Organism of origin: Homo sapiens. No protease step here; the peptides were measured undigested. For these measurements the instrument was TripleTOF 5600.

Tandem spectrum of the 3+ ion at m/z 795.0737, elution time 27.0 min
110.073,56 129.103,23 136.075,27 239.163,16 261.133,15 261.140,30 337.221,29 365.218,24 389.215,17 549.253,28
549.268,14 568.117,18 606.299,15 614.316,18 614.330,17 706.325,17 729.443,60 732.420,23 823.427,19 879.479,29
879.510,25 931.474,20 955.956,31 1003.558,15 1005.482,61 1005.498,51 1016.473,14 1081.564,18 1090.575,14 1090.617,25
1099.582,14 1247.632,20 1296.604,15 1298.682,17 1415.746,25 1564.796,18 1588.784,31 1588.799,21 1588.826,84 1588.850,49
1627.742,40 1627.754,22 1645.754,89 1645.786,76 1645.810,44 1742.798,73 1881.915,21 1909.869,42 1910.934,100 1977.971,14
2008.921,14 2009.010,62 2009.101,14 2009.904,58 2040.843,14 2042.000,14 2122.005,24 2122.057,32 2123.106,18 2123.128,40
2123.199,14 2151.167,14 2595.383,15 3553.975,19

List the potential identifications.
- HPDRIIFPNHACEDPPAVLLE - 99%

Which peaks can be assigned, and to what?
[(261.140, "y2 +LE"), (732.420, "b6"), (879.479, "b7 +F"), (1090.575, "b9 +PN"), (614.316, "b10 2+ +H"), (1298.682, "b11 +A"), (1645.754, "b14 +CED"), (1742.798, "b15 +P"), (1910.934, "b17 +PA"), (955.956, "b17 2+"), (2009.904, "b18 +V"), (1005.482, "b18 2+"), (2123.106, "b19 +L"), (1627.742, "b14-H2O"), (365.218, "internal PPAV"), (110.073, "immonium H")]

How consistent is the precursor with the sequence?
Calculation gives m/z 795.0670, hence an error of +8.5 ppm.

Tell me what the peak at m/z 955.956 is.
m/z 955.956 represents b17 2+, namely the first 17 residues (HPDRIIFPNHACEDPPA), charge 2+.

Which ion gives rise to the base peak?
The ion b17 accounts for m/z 1910.934: the first 17 residues (HPDRIIFPNHACEDPPA), charge 1+.